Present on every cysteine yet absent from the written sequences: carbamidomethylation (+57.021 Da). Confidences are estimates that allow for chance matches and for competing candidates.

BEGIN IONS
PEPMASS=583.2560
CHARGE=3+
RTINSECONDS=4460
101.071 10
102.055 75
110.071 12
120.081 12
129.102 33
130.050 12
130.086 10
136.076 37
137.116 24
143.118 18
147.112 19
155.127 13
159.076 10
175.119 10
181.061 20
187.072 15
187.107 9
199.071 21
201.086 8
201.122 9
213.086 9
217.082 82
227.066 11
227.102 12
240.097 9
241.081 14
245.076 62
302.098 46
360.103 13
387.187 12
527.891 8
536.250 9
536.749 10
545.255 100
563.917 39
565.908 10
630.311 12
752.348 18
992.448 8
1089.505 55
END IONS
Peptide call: DEDEGIPSENEEEKK
Conf.: 90%
Chemical formula: C70H110N18O34 | Calculated mass: 1746.7432 Da | Precursor error: +1.7 ppm | Protein: A-kinase anchor protein 13 (AKAP13, Q12802) | Taxon: Homo sapiens | Observed mass: 1746.746 Da | Stretches of unproven order: D1-E2, G5-I6, S8-K14
Peak labels:
ion	m/z
immonium E	102.055
y(1)-18	129.102
y(1)-17	130.086
y(1)	147.112
internal-EG-28	159.076
internal-EG	187.072
a(2)	217.082
b(2)-18	227.066
b(2)	245.076
internal-DEG	302.098
b(3)	360.103
internal-EEK	387.187
y(9)-18^2+	536.250
y(9)-18^2+ isotope	536.749
y(9)^2+	545.255
y(11)^2+	630.311
y(13)^2+	752.348
y(8)	992.448
y(9)	1089.505

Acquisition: This one is from Homo sapiens. The sample: material: breast tumour tissue (FFPE) spiked with super-SILAC mix. Protease for the digest: trypsin. Fragmentation | HCD.